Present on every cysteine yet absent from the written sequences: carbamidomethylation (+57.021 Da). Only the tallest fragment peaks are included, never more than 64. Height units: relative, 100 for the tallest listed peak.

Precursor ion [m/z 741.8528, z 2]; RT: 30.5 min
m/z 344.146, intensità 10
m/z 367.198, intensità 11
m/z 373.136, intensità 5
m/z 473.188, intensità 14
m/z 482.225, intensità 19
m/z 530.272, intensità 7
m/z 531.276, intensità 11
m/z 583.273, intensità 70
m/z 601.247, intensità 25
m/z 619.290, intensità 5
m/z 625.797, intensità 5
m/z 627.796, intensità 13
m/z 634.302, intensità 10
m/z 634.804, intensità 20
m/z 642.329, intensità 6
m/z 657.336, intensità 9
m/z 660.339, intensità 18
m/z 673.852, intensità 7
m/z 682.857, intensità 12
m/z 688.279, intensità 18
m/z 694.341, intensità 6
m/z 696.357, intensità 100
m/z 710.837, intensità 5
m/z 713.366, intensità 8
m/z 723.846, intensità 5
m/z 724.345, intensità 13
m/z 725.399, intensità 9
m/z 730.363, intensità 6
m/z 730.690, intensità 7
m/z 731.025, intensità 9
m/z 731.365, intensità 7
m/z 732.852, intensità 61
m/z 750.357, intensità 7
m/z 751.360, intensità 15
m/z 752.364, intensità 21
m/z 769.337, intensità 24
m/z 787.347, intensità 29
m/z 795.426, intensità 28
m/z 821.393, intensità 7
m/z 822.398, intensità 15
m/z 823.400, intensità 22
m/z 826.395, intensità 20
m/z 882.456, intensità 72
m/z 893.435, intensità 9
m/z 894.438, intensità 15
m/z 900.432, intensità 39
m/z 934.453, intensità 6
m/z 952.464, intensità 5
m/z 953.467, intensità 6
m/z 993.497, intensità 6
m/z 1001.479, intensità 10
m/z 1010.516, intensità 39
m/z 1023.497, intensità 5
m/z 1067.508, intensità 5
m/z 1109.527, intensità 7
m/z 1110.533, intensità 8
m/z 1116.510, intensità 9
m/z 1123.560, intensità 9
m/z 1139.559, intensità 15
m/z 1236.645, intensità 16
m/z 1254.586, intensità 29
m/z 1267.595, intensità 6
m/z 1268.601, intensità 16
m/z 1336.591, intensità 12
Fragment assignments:
m/z 344.146: b3
m/z 367.198: y3
m/z 373.136: int(DEQ)
m/z 473.188: b4
m/z 482.225: y4
m/z 583.273: y5
m/z 601.247: b5
m/z 627.796: y11^2+
m/z 688.279: b6
m/z 696.357: y6
m/z 732.852: parent-H2O^2+
m/z 769.337: b7-H2O
m/z 787.347: b7
m/z 795.426: y7
m/z 882.456: y8
m/z 900.432: b8
m/z 993.497: y9-NH3
m/z 1001.479: b9
m/z 1010.516: y9
m/z 1116.510: b10
m/z 1139.559: y10
m/z 1254.586: y11
m/z 1336.591: b12
Putative peptide: DLDEQSVITDGYK
Probability: 99%
Competing matches: n/a
Calculated monoisotopic mass: 1481.6886 Da; Error: +1.7 ppm; Share of listed intensity explained: 62%; From protein: Pyruvate carboxylase (pycA, A0A0H3JRU9); Residues: 893-905; Measured neutral mass: 1481.691 Da; Specificity: one end was not made by the enzyme; Residues whose order the peaks leave open: D1-L2, G11-Y12

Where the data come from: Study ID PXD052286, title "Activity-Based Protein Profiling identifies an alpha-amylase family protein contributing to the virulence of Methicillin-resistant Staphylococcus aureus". The material is from Staphylococcus aureus. Activity-based protein profiling was used to find active retaining glycosidases in methicillin-resistant Staphylococcus aureus as possible drug targets. Live USA300 JE2 cells were labelled with a cocktail of three biotinylated glycosidase probes or with DMSO vehicle, in three biological replicates, and the probe-bound proteins were enriched on streptavidin and identified by LC-MS/MS. Candidate enzymes were then tested by CRISPRi silencing for growth, biofilm formation and virulence. Sample details: strain: USA300 JE2; material: cells; medium: tryptic soy agar with 100 mM MgCl2; time: 24 h growth; extract: streptavidin enrichment of probe-labelled proteins. Proteolysis was carried out with trypsin. The instrument was LTQ Orbitrap, and the fragmentation method was CID.